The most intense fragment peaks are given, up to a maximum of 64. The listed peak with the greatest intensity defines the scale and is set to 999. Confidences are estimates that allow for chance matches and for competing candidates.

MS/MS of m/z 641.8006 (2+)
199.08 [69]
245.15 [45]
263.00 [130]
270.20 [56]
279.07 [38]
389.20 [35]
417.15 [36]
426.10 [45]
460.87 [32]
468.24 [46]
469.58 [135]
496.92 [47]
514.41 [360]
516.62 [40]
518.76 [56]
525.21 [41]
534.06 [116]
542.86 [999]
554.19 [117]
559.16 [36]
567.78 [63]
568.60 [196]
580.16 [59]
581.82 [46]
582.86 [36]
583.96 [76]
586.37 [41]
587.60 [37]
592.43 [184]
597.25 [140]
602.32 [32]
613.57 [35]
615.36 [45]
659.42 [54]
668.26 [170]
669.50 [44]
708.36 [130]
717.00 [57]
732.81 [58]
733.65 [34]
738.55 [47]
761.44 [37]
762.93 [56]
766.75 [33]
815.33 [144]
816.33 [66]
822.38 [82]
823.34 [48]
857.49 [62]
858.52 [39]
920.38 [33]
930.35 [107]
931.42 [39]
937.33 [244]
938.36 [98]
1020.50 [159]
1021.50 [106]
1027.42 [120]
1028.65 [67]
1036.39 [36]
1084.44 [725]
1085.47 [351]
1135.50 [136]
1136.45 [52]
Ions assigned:
263.00 → y(2) +DE
426.10 → y(3) +Y
554.19 → y(4) +K
668.26 → y(5) +N
815.33 → y(6) +F
930.35 → y(7) +D
1027.42 → y(8) +P
514.41 → y(8)^2
1084.44 → y(9) +G
542.86 → y(9)^2
592.43 → y(10)^2 +V
199.08 → b(2) +VV
468.24 → b(5) +GPD
615.36 → b(6) +F
857.49 → b(8) +NK
1020.50 → b(9) +Y
1135.50 → b(10) +D
597.25 → b(6)-H2O
816.33 → y(6)+i
858.52 → b(8)+i
931.42 → y(7)+i
1021.50 → b(9)+i
1085.47 → y(9)+i
1136.45 → b(10)+i
Candidate sequences:
1. VVGPDFNKYDE: secure, 99%
Modified residues: none
Molecular formula: C58H83N13O20
Theoretical neutral mass: 1281.5877 Da
Organism: Schizosaccharomyces pombe
Order taken from the database: none

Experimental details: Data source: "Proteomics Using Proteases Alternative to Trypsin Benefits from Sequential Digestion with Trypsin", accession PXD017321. This one is from Schizosaccharomyces pombe OY26. The study compares proteases alternative to trypsin (elastase, AspN, GluC, chymotrypsin, proteinase K), alone or in sequential digestion with trypsin, for protein identification and sequence coverage in fission yeast whole cell lysates. The runs deposited here are replicate digests of one lysate with AspN or GluC. The sample: strain: oy26; material: whole cell lysate; extract: in-gel digest with GluC. Digested with Glu-C. Fragmentation was carried out by CID, with LTQ Orbitrap Elite as the instrument. Low-resolution MS/MS; allow 0.5 m/z on fragment masses.